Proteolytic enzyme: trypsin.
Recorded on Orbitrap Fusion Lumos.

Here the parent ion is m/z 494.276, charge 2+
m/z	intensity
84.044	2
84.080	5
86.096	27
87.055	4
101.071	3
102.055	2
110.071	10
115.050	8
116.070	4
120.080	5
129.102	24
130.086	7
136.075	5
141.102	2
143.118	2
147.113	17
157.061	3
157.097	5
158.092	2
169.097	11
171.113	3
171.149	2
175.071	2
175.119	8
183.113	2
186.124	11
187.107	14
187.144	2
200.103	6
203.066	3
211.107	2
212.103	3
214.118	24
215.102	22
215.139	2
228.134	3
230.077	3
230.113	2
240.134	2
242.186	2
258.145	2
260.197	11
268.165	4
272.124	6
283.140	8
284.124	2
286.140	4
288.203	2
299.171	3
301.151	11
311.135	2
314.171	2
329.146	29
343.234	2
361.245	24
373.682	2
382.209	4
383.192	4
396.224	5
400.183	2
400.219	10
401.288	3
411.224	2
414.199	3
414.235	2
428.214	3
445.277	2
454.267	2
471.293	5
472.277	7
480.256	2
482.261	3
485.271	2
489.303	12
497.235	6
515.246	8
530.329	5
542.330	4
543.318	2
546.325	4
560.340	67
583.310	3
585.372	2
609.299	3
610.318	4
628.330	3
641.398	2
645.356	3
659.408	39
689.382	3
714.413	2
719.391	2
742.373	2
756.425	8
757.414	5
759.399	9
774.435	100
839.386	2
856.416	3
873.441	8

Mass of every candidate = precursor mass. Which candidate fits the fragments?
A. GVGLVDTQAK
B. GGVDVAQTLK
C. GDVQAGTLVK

GGVDVAQTLK (B). Matched b and y ions: 4 for A, 11 for B and 4 for C.

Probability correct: 99%
Fragment ions:
147.113	y1
260.197	y2
361.245	y3
489.303	y4
560.340	y5
659.408	y6
774.435	y7
115.050	b2
214.118	b3
329.146	b4
428.214	b5
129.102	y1-H2O
130.086	y1-NH3
242.186	y2-H2O
343.234	y3-H2O
471.293	y4-H2O
472.277	y4-NH3
542.330	y5-H2O
543.318	y5-NH3
641.398	y6-H2O
756.425	y7-H2O
757.414	y7-NH3
311.135	b4-H2O
609.299	b7-H2O
87.055	a2
186.124	a3
301.151	a4
400.219	a5
485.271	precursor-H2O++
143.118	internal-VA-CO
157.097	internal-GV
171.113	internal-VA
187.107	internal-VD-CO
187.144	internal-TL-CO
200.103	internal-AQ
212.103	internal-QT-H2O
215.102	internal-VD
215.139	internal-TL
230.113	internal-QT
272.124	internal-GVD
286.140	internal-DVA
299.171	internal-VAQ
314.171	internal-VDV
414.199	internal-DVAQ
414.235	internal-AQTL
84.044	immonium Q-NH3
84.080	immonium K-NH3
86.096	immonium L/I
101.071	immonium Q
Apparently also in the isolation window: INNDELLR (2+), giving y1 175.119, b2 228.134, y2 288.203, y3 401.288, y4 530.329, y5 645.356, y6 759.399, y7 873.441